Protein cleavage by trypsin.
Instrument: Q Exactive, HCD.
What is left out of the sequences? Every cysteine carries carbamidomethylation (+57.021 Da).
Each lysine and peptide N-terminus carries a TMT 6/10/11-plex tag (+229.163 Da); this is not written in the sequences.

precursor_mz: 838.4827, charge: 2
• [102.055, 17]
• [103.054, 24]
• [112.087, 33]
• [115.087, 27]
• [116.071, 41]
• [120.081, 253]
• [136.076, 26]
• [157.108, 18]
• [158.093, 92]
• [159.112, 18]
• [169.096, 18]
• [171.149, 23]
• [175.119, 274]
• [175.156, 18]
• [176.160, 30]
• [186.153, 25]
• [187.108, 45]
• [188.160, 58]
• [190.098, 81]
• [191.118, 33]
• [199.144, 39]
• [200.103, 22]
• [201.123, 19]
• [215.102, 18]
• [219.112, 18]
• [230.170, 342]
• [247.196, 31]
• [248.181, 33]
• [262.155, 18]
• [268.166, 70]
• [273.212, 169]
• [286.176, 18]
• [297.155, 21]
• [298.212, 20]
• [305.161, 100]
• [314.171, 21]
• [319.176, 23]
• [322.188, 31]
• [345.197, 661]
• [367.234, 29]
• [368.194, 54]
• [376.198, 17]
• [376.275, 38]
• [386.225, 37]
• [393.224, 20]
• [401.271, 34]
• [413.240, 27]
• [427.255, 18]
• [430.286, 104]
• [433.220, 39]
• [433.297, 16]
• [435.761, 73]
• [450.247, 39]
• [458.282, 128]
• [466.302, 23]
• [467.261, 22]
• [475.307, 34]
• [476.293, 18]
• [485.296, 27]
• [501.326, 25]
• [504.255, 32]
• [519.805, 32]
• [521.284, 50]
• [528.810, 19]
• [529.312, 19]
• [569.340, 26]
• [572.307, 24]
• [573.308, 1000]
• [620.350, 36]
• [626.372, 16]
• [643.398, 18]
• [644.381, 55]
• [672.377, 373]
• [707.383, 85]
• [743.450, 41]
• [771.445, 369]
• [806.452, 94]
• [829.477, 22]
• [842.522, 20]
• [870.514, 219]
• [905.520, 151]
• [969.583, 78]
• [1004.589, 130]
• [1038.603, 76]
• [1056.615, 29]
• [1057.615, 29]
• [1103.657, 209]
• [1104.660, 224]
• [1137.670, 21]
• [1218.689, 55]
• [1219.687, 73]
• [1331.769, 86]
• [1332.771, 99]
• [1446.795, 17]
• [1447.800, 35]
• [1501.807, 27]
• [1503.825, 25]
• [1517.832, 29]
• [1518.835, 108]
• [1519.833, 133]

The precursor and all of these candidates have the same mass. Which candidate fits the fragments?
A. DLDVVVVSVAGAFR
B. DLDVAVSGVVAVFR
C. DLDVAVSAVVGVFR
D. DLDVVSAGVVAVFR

Chosen: A (DLDVVVVSVAGAFR). Ion types: b and y; matched: 21 for A, 10 for B, 10 for C and 12 for D.

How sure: almost certain, 99%
Peak annotations:
mz,ion
175.12,y1
322.19,y2
393.22,y3
450.25,y4
521.28,y5
620.35,y6
707.38,y7
806.45,y8
905.52,y9
1004.59,y10
1103.66,y11
1218.69,y12
1331.77,y13
345.20,b1
458.28,b2
573.31,b3
672.38,b4
771.45,b5
870.51,b6
969.58,b7
1056.62,b8
157.11,y1-18
158.09,y1-17
305.16,y2-17
376.20,y3-17
433.22,y4-17
504.26,y5-17
1038.60,b8-18
1137.67,b9-18
430.29,a2
644.38,a4
743.45,a5
842.52,a6
829.48,parent-18^2
159.11,internal VS-28
169.10,internal VS-18
171.15,internal VV-28
187.11,internal VS
191.12,internal AF-28
199.14,internal VV
200.10,internal AGA
215.10,internal DV
219.11,internal AF
268.17,internal VVS-18
286.18,internal VVS
298.21,internal VVV
314.17,internal DVV
413.24,internal DVVV
427.26,internal LDVV
112.09,immonium R-17
120.08,immonium F
230.17,intact tag
1057.62,b8 isotope
1104.66,y11 isotope
1219.69,y12 isotope
1332.77,y13 isotope